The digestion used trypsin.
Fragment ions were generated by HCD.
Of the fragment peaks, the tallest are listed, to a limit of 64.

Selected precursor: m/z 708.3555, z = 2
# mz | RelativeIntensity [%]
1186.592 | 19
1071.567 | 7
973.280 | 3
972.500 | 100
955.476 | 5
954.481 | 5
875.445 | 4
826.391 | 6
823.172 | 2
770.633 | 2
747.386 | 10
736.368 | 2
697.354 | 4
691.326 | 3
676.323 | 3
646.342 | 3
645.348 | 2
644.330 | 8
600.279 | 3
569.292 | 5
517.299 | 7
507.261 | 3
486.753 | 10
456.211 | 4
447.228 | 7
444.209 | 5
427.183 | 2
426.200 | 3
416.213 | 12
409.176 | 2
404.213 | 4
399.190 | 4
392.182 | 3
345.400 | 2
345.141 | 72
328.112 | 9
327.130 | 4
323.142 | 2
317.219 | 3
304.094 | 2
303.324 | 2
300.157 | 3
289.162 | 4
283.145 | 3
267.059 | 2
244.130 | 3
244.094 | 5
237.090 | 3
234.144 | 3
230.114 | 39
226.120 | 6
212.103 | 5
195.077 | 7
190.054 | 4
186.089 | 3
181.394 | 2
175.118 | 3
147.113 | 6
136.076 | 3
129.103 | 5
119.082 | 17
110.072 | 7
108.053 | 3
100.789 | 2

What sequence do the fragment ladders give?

The 2+ precursor ion, m/z 708.3555, has neutral mass 1414.696 Da.

y series | from C-terminus | start H2O + H+ (19.018):
y1 147.113: +128.095 = K
y3 404.213: +257.100 = possibly A + W, or C(+57.02) + P, or E + Q (order not shown)
y4 517.299: +113.086 = L/I
y5 646.342: +129.043 = E
y6 747.386: +101.044 = T
y7 875.445: +128.059 = Q
y8 972.500: +97.055 = P
y9 1071.567: +99.067 = V
y10 1186.592: +115.025 = D
MH+ minus the last y ion: 229.11 = possibly Q + T (order not shown)

The b ladder begins at 1.007 (a proton) and is read from the N-terminus:
b2 230.114: +229.107 = possibly Q + T (order not shown)
b3 345.141: +115.027 = D
b4 444.209: +99.068 = V

These steps get as far as [gap 229.107]DVPQTEL[gap 257.100]K, leaving the gaps open. L stands for leucine or isoleucine, which have the same mass.

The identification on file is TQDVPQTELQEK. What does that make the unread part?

TQ weighs 229.106, for the gap of 229.107.
QE weighs 257.101, for the gap of 257.100.
Total: 1414.694 Da calculated, 1414.696 Da from the precursor.

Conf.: 99%
Assigned peaks: 147.113 is y1, 404.213 is y3, 517.299 is y4, 646.342 is y5, 747.386 is y6, 875.445 is y7, 972.500 is y8, 486.753 is y8(2+), 1071.567 is y9, 1186.592 is y10, 230.114 is b2, 345.141 is b3, 444.209 is b4, 129.103 is y1-H2O, 954.481 is y8-H2O, 955.476 is y8-NH3, 212.103 is b2-H2O, 327.130 is b3-H2O, 328.112 is b3-NH3, 426.200 is b4-H2O, 427.183 is b4-NH3, 416.213 is a4, 226.120 is int PQ, 244.094 is int QD, 456.211 is int PQTE, 569.292 is int PQTEL, 697.354 is int PQTELQ